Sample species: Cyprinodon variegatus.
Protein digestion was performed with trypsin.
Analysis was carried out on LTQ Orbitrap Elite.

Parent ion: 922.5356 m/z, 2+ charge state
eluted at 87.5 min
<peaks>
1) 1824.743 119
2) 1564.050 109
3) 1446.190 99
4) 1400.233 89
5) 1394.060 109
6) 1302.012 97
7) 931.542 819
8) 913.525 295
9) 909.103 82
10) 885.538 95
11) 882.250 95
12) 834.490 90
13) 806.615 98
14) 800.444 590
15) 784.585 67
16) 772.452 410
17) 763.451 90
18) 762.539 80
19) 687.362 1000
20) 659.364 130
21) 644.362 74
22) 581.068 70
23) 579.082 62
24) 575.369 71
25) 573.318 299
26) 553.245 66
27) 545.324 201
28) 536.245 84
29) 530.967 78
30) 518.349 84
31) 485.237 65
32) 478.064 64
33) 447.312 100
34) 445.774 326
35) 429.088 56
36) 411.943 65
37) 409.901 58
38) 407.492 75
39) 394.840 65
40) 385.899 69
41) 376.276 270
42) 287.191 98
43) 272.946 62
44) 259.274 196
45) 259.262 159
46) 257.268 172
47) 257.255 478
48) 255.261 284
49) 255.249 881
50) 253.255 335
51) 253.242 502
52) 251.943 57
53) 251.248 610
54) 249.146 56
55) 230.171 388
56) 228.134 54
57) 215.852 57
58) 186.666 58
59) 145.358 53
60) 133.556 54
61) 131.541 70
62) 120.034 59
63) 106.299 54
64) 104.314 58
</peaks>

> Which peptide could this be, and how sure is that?
- [TMT6plex]-GASQNIIPASTGAAK[TMT6plex] (99%)

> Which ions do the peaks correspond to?
b5: 687.362
y8: 931.542
b6: 800.444
a6: 772.452
whole tag: 230.171
b4: 573.318
b7: 913.525
y1: 376.276
a4: 545.324
a5: 659.364
y2: 447.312
b1: 287.191
a7: 885.538
y6: 763.451
y7: 834.490
y3: 518.349
y4: 575.369
PASTGA internal: 485.237

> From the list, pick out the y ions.
y1, y2, y3, y4, y6, y7 and y8.

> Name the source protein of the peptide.
Glyceraldehyde-3-phosphate dehydrogenase (A0A3Q2GAE6), residues 200 to 214; it is shared, with other genes numbering 1.

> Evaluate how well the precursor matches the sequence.
theoretical_mz=922.5357; error=-0.1 ppm.